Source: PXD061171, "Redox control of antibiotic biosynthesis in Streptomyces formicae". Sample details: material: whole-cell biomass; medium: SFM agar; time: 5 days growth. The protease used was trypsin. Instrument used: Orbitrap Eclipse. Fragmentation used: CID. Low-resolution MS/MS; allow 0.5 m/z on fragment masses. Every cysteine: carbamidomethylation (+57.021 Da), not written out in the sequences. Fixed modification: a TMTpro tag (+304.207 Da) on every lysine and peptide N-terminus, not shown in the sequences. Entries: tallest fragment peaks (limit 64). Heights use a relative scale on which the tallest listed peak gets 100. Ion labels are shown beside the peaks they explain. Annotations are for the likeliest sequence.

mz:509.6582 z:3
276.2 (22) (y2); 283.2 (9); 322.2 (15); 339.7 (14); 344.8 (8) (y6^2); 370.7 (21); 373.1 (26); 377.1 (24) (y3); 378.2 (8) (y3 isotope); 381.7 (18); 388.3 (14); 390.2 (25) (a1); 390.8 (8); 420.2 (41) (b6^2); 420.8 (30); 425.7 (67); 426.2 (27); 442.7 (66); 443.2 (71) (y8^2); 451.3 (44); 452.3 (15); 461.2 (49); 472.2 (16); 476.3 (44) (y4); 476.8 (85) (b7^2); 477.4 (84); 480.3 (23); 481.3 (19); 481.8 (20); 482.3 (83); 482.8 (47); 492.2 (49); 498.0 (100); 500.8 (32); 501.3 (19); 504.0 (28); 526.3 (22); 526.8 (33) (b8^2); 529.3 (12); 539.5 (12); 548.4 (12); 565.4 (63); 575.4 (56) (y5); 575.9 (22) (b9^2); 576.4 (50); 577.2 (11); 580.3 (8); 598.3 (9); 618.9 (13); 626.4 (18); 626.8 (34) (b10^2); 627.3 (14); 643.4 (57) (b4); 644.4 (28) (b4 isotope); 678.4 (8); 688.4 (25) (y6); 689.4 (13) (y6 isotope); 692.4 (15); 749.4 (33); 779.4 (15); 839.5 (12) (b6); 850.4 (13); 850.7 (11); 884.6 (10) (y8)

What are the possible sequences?
  LPGAPVLVVTTR: 0.99

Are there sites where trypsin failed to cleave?
Zero missed sites.

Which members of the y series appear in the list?
y2, y3, y4, y5, y6 and y8.

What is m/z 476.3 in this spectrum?
m/z 476.3 represents y4, namely the last 4 residues (VTTR), charge 1+.